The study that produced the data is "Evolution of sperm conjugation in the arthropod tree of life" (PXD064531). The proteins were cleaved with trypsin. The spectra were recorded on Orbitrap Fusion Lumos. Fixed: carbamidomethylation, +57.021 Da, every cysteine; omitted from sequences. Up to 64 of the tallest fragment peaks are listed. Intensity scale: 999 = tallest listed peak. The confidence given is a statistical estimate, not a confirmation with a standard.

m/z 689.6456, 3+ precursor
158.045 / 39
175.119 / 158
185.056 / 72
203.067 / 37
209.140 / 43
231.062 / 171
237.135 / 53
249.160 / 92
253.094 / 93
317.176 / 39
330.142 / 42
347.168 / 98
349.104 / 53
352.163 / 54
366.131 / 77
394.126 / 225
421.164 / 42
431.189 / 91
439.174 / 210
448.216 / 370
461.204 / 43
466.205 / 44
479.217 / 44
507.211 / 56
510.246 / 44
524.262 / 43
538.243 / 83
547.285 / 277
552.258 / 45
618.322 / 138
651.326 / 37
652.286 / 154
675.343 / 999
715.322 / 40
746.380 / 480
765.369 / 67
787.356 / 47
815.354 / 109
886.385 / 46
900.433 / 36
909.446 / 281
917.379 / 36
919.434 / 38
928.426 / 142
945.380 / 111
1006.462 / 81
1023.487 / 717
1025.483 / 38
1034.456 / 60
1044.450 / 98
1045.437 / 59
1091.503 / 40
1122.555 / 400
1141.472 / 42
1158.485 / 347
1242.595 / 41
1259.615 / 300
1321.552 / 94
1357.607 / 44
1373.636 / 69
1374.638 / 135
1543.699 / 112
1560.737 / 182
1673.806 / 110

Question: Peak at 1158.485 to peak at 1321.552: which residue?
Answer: The observed gap, 163.067, agrees with the residue mass of tyrosine (Y), 163.063.

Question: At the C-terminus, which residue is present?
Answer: R, that is, arginine.

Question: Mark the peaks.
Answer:
175.119  y1
203.067  a2
209.140  internal HV-28
231.062  b2
237.135  internal HV
253.094  internal DH
330.142  y3-17
347.168  y3
352.163  internal DHV
366.131  a3
394.126  b3
431.189  y4-17
439.174  internal WDH
448.216  y4
466.205  internal DHVN
479.217  a4
507.211  b4
538.243  internal WDHV
547.285  y5
552.258  internal IWDH
618.322  y6
675.343  y7
746.380  y8
909.446  y9
917.379  a7
945.380  b7
1006.462  y10-17
1023.487  y10
1044.450  b8
1122.555  y11
1158.485  b9
1242.595  y12-17
1259.615  y12
1321.552  b10
1357.607  y13-17
1374.638  y13
1543.699  y14-17
1673.806  y15

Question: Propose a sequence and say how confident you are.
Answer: N[Deamidated]DYIWDHVNYAGAVTGDR (high)

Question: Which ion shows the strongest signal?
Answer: The peak at m/z 675.343 is y7: the last 7 residues (GAVTGDR), charge 1+.

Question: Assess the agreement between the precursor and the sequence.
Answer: Error +1.0 ppm vs. calculated m/z 689.6449.

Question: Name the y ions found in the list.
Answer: y1, y3, y4, y5, y6, y7, y8, y9, y10, y11, y12, y13 and y15.

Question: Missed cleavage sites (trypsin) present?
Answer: None.